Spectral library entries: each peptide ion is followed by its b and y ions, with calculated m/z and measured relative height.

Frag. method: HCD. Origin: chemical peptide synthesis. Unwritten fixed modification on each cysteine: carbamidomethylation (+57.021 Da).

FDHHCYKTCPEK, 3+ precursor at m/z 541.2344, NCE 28
147.113 41 y1
263.103 19 b2
276.155 2 y2
317.647 5 y5++
349.129 6 b5++
373.208 23 y3
381.694 7 y6++
400.162 21 b3
430.661 5 b6++
463.226 8 y7++
494.708 23 b7++
533.239 11 y4
537.220 12 b4
543.241 39 y8++
545.232 7 b8++
611.771 100 y9++
625.247 17 b9++
634.286 45 y5
673.774 5 b10++
680.300 89 y10++
697.251 9 b5
737.814 48 y11++
738.295 89 b11++
762.381 15 y6
860.314 11 b6
925.445 7 y7
988.409 2 b7
1085.475 7 y8

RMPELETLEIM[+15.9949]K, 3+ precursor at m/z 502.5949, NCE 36
147.113 11 y1
257.626 1 b4++
288.149 27 b2
294.148 23 y2
325.183 1 y5++
385.202 2 b3
407.232 15 y3
429.213 1 b7++
514.244 100 b4
536.275 17 y4
627.328 38 b5
649.359 10 y5
750.407 12 y6
756.371 22 b6
857.419 7 b7
879.449 4 y7

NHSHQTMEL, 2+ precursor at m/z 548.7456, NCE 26
132.102 21 y1
252.109 17 b2
261.145 19 y2
353.157 45 b6++
418.677 20 b7++
483.198 100 b8++
604.259 12 b5
705.306 19 b6
836.347 17 b7
965.389 17 b8

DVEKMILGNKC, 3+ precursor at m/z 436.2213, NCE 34
179.048 32 y1
215.103 28 b2
296.150 4 y5++
307.143 52 y2
344.145 17 b3
421.186 15 y3
472.240 24 b4
478.208 100 y4
482.259 4 y8++
546.781 1 y9++
591.292 42 y5
603.281 56 b5
704.376 11 y6
716.365 20 b6
835.416 9 y7

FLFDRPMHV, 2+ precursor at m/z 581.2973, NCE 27
118.086 1 y1
255.145 18 y2
261.160 28 b2
320.173 3 y5++
451.221 20 y7++
483.238 7 y4
507.763 17 y8++
522.758 51 b8++
523.255 32 b4
639.340 15 y5
679.356 8 b5
754.366 18 y6
901.435 100 y7
907.449 40 b7
1014.519 12 y8
1044.508 5 b8

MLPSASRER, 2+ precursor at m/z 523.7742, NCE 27
175.119 9 y1
245.132 9 b2
304.162 1 y2
309.670 1 y5++
401.712 100 y7++
429.217 1 b4
458.254 7 y8++
500.254 1 b5
547.295 1 y4
618.332 1 y5
705.364 2 y6
743.387 1 b7
802.417 18 y7
872.429 7 b8
915.501 1 y8

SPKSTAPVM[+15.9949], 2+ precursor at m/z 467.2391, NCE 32
166.053 100 y1
185.092 4 b2
265.122 7 y2
313.187 6 b3
335.182 5 b7++
362.174 11 y3
400.219 3 b4
501.267 2 b5
572.304 46 b6
669.357 3 b7
749.386 1 y7
768.425 17 b8

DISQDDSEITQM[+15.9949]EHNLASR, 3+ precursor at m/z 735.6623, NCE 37
175.119 68 y1
229.118 100 b2
262.151 38 y2
333.188 53 y3
446.272 35 y4
487.230 19 y8++
560.315 58 y5
601.783 40 y10++
658.325 15 y11++
697.374 47 y6
826.417 50 y7
881.389 17 y15++
1101.511 16 y9
1202.558 37 y10

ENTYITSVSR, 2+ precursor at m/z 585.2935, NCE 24
175.119 2 y1
244.093 12 b2
262.151 10 y2
331.695 1 y6++
345.140 11 b3
361.219 6 y3
413.227 1 y7++
448.251 23 y4
463.751 2 y8++
508.204 5 b4
520.772 1 y9++
549.299 100 y5
621.288 3 b5
662.383 68 y6
722.336 1 b6
825.446 29 y7
926.494 23 y8
1040.537 1 y9

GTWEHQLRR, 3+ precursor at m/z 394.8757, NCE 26
159.076 9 b2
175.119 8 y1
286.685 2 y4++
355.214 18 y5++
419.736 37 y6++
504.754 4 b8++
512.775 100 y7++
563.299 3 y8++

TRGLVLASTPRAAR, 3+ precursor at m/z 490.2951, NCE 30
158.092 3 b3++
175.119 37 y1
214.634 2 b4++
246.156 2 y2
258.156 12 b2
264.169 2 b5++
285.677 14 y5++
315.178 1 b3
317.193 5 y3
320.711 6 b6++
336.201 2 y6++
356.229 6 b7++
379.717 4 y7++
399.745 2 b8++
415.236 10 y8++
428.262 12 b4
471.778 23 y9++
521.312 24 y10++
527.330 36 b5
570.347 6 y5
576.846 3 b11++
577.854 11 y11++
606.365 100 y12++
612.365 4 b12++
640.414 29 b6
647.883 20 b13++
711.451 13 b7
798.483 6 b8
899.531 3 b9